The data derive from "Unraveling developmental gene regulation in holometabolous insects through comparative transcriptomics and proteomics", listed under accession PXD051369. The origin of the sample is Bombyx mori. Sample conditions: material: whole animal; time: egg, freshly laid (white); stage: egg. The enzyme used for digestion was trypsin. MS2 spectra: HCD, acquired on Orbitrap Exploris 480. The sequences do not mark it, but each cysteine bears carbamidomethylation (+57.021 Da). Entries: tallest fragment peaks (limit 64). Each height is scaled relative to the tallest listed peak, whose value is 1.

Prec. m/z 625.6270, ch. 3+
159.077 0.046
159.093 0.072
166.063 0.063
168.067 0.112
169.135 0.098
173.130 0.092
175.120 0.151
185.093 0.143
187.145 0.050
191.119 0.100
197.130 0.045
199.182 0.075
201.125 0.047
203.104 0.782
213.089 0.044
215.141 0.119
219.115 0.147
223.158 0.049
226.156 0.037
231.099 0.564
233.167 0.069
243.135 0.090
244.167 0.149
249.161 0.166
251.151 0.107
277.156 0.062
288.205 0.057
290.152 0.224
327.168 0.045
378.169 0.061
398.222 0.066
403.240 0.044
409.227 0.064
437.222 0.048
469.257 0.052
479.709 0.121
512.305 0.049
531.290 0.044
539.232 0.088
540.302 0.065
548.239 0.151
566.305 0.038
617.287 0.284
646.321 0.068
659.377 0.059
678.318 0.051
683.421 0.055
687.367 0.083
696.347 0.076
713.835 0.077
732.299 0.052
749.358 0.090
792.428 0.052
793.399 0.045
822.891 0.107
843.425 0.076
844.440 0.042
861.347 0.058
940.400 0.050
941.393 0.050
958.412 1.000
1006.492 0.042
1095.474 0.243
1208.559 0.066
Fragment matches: 175.120 [y1], 617.287 [y5], 958.412 [y8], 479.709 [y8^2], 1095.474 [y9], 548.239 [y9^2], 1208.559 [y10], 678.318 [y11^2], 713.835 [y12^2], 749.358 [y13^2], 822.891 [y14^2], 231.099 [b2], 378.169 [b3], 940.400 [y8-H2O], 941.393 [y8-NH3], 539.232 [y9-H2O^2], 213.089 [b2-H2O], 203.104 [a2], 191.119 [int FA-CO], 219.115 [int FA], 223.158 [int LH-CO], 251.151 [int LH], 290.152 [int FAA], 398.222 [int FLH], 403.240 [int AAFL], 437.222 [int FAAF], 469.257 [int AFLH]
Leading candidate: TEFAAFLHPEDHSSMR (0.99)
Modifications: none | Precursor mass error: +9.3 ppm | Intensity explained: 65% | Backbone bonds with an ion: 9 of 15 | Residues the ladder does not order: T1-E2, P9-D11, H12-M15